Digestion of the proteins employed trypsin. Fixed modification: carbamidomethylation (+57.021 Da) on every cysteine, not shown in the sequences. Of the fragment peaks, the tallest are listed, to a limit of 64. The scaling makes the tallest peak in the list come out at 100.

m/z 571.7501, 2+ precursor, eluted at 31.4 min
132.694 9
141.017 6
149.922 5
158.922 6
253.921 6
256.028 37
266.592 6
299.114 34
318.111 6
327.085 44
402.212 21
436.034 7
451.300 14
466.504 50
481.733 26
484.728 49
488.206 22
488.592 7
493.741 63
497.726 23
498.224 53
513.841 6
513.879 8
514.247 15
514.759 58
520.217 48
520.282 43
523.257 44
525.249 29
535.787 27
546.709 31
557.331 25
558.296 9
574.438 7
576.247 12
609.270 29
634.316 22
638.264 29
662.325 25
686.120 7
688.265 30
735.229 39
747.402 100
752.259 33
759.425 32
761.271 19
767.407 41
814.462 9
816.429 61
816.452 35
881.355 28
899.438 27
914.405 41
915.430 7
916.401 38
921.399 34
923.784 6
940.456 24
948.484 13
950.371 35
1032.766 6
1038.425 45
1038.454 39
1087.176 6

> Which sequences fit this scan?
NNS(ph)LNELMK
Certainty: 0.99

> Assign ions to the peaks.
747.402 -> y6, 816.429 -> y7-H3PO4, 520.282 -> y4, 914.405 -> y7, 735.229 -> b6-NH3, 752.259 -> b6, 525.249 -> b5-H3PO4, 634.316 -> y5

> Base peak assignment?
The signal at m/z 747.402 is annotated y6: the last 6 residues (LNELMK), charge 1+.